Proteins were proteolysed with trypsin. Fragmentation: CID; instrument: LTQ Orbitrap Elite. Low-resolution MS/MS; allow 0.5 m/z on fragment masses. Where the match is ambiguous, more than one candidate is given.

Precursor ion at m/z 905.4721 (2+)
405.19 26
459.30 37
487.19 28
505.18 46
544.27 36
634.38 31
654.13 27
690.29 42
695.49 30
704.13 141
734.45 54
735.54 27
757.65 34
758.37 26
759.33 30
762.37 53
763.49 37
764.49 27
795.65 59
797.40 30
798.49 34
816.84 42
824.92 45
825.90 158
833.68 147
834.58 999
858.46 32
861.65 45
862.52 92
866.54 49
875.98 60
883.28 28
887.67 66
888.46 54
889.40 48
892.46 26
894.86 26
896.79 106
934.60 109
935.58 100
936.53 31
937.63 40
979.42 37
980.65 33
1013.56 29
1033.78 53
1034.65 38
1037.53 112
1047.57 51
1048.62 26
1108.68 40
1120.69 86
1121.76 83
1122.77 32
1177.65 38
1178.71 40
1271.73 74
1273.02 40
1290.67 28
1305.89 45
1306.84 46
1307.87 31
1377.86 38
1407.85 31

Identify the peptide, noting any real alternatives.
(fo)-DPYTGQSVSLFQALKK (90%)

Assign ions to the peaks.
- 704.13: y13++
- 934.60: y8+
- 896.79: p-H2O++
- 1120.69: y10+
- 734.45: y6+
- 1033.78: y9+
- 505.18: b4+
- 1306.84: y12+ 13C
- 1305.89: y12+
- 690.29: b6+
- 1034.65: y9+ 13C
- 459.30: y4+
- 544.27: b5-H2O+
- 858.46: b8-H2O+
- 759.33: b7-H2O+
- 487.19: b4-H2O+
- 735.54: y6+ 13C

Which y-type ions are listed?
y4, y6, y8, y9, y10, y12 and y13.

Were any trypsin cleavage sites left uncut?
Yes, 1: after K15.

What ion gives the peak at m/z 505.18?
At m/z 505.18: b4+, corresponding to the first 4 residues (DPYT), charge 1+.